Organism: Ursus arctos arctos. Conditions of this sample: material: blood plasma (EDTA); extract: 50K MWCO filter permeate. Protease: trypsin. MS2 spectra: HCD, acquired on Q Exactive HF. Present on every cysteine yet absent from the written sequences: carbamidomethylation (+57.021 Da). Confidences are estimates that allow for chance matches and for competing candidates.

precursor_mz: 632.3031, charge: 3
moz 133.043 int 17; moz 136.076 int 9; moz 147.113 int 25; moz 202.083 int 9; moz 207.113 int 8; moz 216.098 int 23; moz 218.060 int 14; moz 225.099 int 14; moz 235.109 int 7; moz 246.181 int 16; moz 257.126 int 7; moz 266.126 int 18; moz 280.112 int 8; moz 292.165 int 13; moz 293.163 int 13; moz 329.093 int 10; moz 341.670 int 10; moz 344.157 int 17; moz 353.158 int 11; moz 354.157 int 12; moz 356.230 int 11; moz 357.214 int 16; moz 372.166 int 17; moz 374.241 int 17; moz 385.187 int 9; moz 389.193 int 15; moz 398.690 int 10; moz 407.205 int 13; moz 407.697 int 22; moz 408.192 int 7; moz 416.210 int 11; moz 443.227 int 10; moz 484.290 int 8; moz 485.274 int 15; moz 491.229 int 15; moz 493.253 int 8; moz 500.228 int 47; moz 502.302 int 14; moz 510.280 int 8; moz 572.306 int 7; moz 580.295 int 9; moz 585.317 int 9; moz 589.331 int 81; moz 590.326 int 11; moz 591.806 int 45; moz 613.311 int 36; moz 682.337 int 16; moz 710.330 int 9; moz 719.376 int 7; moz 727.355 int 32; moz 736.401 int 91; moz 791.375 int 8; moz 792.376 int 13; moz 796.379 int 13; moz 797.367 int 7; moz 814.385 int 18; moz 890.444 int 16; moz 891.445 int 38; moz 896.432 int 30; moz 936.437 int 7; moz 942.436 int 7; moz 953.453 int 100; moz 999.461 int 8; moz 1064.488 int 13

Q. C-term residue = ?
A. K (lysine).

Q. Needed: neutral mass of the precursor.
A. By the relation M = (m/z − 1.00728) × 3, M is 1893.887 Da.

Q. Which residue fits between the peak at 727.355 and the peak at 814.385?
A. Difference 87.030, in line with serine (S) (residue mass 87.032).

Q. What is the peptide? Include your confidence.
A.
  FSHQLNSQGCFSQQVK | 0.99

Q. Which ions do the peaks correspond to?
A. y8 953.453; y6 736.401; y5 589.331; b4 500.228; b5 613.311; b6 727.355; y7 896.432; y1 147.113; SQ internal 216.098; b7++ 407.697; HQ internal 266.126; b7 814.385; y3 374.241; SQQ internal 344.157; Imm-C(cam) 133.043; b3 372.166; y2 246.181; y3-NH3 357.214; y4-NH3 485.274; b9-H2O++ 491.229; y4 502.302; SH internal 225.099; GC internal 218.060; y9-NH3 1064.488; b7-H2O 796.379; b3-H2O 354.157; y3-H2O 356.230; SHQ internal 353.158; b7-H2O++ 398.690; QLNS internal 443.227; b6-NH3 710.330; a5 585.317; NS internal 202.083; a2 207.113; y4-H2O 484.290; HQLN internal 493.253; b9 999.461; b2 235.109; y5-NH3 572.306; y6-NH3 719.376; b7-NH3 797.367; QQ internal 257.126

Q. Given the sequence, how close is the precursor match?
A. Calculated m/z 632.3003 implies an error of +4.4 ppm.

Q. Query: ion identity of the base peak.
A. For m/z 953.453, the assignment is y8: the last 8 residues (GCFSQQVK), charge 1+.

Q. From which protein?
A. Alpha-2-macroglobulin (A2M, A0A452R4E0, Ursus americanus), residues 312 to 327; it is shared, with other genes numbering 2.

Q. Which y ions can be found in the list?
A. y1, y2, y3, y4, y5, y6, y7 and y8.